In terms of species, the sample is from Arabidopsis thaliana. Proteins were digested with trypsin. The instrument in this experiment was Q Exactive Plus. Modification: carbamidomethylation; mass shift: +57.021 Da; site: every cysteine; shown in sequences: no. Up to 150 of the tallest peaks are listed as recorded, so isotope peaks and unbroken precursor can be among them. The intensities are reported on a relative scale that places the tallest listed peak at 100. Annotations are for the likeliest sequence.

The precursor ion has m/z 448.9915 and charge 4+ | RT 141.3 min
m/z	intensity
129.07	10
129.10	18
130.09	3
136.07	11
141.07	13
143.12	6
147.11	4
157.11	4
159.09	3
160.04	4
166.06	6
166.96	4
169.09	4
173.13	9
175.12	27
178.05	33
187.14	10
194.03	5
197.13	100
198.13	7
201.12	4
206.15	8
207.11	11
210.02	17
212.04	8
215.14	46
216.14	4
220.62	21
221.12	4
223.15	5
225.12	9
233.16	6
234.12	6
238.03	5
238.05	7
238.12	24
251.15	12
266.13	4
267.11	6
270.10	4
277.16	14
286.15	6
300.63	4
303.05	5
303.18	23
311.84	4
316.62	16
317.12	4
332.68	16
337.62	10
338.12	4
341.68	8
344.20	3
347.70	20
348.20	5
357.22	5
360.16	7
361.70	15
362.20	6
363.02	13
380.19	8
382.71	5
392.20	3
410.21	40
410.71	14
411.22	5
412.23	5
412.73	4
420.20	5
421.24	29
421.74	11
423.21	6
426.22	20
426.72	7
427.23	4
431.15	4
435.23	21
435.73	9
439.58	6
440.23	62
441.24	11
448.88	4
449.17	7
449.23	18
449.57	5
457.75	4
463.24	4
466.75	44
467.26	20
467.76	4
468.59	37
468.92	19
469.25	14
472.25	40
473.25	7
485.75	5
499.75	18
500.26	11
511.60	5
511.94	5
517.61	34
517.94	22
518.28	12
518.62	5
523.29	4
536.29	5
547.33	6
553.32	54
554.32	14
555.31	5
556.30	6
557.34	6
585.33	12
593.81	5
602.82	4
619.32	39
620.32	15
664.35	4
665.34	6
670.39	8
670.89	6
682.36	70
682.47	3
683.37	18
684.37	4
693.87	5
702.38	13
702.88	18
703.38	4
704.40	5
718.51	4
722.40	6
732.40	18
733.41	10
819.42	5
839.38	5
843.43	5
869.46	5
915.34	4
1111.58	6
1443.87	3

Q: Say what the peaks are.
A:
mz,ion
175.12,y1
303.18,y2
440.23,y3
220.62,y3 2+
553.32,y4
277.16,y4 2+
682.36,y5
341.68,y5 2+
819.42,y6
410.21,y6 2+
466.75,y7 2+
439.58,y10 3+
702.38,y11 2+
468.59,y11 3+
517.61,y12 3+
1111.58,b9
556.30,b9 2+
157.11,y1-H2O
286.15,y2-NH3
423.21,y3-NH3
536.29,y4-NH3
664.35,y5-H2O
332.68,y5-H2O 2+
457.75,y7-H2O 2+
593.81,y9-NH3 2+
225.12,b2-H2O
843.43,b7-H2O
215.14,a2
173.13,int SL-CO
201.12,int SL
223.15,int IH-CO
251.15,int IH
266.13,int HQ
267.11,int HE
357.22,int SLR
380.19,int IHE
472.25,int SLRD
216.14,a2 iso1
221.12,y3 2+ iso1
410.71,y6 2+ iso1
411.22,y6 2+ iso2
441.24,y3 iso1
467.26,y7 2+ iso1
467.76,y7 2+ iso2
468.92,y11 3+ iso1
469.25,y11 3+ iso2
473.25,int SLRD iso1
517.94,y12 3+ iso1
518.28,y12 3+ iso2
518.62,y12 3+ iso3
554.32,y4 iso1
683.37,y5 iso1
684.37,y5 iso2
702.88,y11 2+ iso1
703.38,y11 2+ iso2

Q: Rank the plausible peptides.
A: ELFSLRDIHEIHQR (0.99)

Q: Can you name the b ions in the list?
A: b9.